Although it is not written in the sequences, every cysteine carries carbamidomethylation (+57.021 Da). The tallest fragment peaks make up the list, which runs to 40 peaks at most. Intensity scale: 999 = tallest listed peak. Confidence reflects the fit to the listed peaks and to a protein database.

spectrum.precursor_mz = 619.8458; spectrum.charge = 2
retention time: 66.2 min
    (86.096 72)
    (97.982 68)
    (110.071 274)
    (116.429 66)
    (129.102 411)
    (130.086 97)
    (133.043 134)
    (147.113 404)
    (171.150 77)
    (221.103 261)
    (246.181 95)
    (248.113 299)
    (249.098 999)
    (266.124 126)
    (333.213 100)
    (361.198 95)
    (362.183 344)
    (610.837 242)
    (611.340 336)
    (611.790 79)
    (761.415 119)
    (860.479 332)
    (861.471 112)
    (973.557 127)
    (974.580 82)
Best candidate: QHLVNTNVSVK (0.99)
Formula: C53H91N17O17
Theoretical neutral mass: 1237.6779 Da
Error: -0.7 ppm
Share of listed intensity explained: 84%
Source protein: Signal transducer and activator of transcription 1 (sta-1, Q9NAD6)
Location: 231-241
Order not fixed by the main ion series: Q1-H2, N5-V8
Fragment ions: b2-NH3+ 249.098 | y1-H2O+ 129.102 | y1+ 147.113 | b3-NH3+ 362.183 | p-NH3++ 611.340 | y8+ 860.479 | b2-H2O+ 248.113 | imm. H 110.071 | p-H2O++ 610.837 | y9+ 973.557 | b2+ 266.124 | y7+ 761.415 | y3+ 333.213 | y1-NH3+ 130.086 | y2+ 246.181 | b3-H2O+ 361.198 | imm. L/I 86.096

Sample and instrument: The biological material was derived from Caenorhabditis elegans. Recorded for this sample: material: whole animals, neuronal proteins labelled by TurboID; genotype: pan-neuronal pkc-1(A160E) gain of function; pan-neuronal TurboID; time: young adult; extract: streptavidin-enriched proteins, total peptides. The proteins underwent trypsin digestion. Peptides were fragmented with HCD and the spectra were recorded on Q Exactive HF.